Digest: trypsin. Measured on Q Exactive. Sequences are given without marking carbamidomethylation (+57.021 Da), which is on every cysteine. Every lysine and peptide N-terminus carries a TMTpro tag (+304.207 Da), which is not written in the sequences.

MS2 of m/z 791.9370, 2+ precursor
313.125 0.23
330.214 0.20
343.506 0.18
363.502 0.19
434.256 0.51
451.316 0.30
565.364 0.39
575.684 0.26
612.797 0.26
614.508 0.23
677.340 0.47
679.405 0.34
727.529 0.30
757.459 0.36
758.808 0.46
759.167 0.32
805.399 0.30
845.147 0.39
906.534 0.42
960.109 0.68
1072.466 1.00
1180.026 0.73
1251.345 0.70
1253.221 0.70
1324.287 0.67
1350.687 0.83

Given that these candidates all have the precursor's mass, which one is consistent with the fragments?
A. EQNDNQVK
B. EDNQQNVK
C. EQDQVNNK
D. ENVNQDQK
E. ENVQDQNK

Answer: C
Matched ions (b and y): 2 for A, 2 for B, 7 for C, 2 for D and 3 for E.

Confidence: secure, 99%
What each peak is:
451.316 → y1
565.364 → y2
679.405 → y3
906.534 → y5
434.256 → b1
677.340 → b3
805.399 → b4